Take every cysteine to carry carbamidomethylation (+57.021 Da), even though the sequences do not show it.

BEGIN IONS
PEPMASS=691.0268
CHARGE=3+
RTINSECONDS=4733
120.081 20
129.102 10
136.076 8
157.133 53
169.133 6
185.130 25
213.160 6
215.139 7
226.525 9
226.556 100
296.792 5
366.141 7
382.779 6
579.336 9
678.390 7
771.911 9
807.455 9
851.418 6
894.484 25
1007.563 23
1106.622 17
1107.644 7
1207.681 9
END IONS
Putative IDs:
  ALENTGMFTVLSDIHRPVA (fairly confident, 90%)
Mods: none
Elemental formula: C91H147N25O28S
Calculated mass: 2070.0568 Da
Mass error: +0.8 ppm
Measured neutral mass: 2070.059 Da
Fragment ions: 157.133 is a2; 185.130 is b2; 894.484 is y8; 1007.563 is y9; 120.081 is imm(F); 1106.622 is y10; 1207.681 is y11; 807.455 is y7; 579.336 is y5; 771.911 is y14^2; 213.160 is internal-VL

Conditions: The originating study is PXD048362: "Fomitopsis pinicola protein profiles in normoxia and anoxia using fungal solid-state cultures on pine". The sample analysed here came from Fomitopsis pinicola. Proteins were subjected to digestion with trypsin. Note that the instrument was Orbitrap Exploris 480.